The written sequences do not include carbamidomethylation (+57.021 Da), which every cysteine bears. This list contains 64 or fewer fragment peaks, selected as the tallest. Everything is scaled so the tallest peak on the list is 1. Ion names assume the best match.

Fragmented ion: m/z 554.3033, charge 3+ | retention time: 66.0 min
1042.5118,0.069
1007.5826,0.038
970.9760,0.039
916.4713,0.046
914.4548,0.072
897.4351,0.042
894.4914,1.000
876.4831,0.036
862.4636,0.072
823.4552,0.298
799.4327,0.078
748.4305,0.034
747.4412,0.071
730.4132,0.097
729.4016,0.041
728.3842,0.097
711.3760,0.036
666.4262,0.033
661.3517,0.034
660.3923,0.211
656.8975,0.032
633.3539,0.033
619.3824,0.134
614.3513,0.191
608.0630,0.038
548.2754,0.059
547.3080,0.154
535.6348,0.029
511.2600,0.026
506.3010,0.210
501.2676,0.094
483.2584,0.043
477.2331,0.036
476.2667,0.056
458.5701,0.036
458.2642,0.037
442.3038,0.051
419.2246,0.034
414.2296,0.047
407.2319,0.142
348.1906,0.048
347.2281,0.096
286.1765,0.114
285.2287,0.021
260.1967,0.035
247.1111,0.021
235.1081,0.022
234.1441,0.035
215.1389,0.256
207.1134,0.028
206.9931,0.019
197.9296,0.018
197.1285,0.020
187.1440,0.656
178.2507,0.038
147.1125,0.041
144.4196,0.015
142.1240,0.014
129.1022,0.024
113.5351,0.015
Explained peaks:
* 129.1022 = y1-H2O
* 147.1125 = y1
* 260.1967 = y2
* 407.2319 = y3
* 414.2296 = b4
* 442.3038 = y4-CH4SO
* 483.2584 = b5-H2O
* 501.2676 = b5
* 506.3010 = y4
* 614.3513 = b6
* 619.3824 = y5
* 711.3760 = b7-NH3
* 728.3842 = b7
* 730.4132 = y6-NH3
* 747.4412 = y6
* 799.4327 = b8
* 862.4636 = y7
* 897.4351 = b9-NH3
* 914.4548 = b9
* 916.4713 = y8-NH3
* 1042.5118 = b10
What it could be:
1. KGLDSLNADQLVM(ox)LK (prob. 99%)
Mods: oxidation on M13
Elemental formula: C71H125N19O24S
Calculated mass: 1659.8866 Da
Precursor error: +0.9 ppm
Intensity explained: 31%
Bonds covered: 11 of 14
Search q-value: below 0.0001
Protein: Fructose-bisphosphate aldolase class 1 (fda, P67472)
Residues: 198-212
Measured neutral mass: 1659.888 Da

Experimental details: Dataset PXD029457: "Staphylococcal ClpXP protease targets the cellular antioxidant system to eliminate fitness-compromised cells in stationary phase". Species sampled: Staphylococcus aureus. The sample was digested using trypsin. Acquired on Orbitrap Fusion Lumos.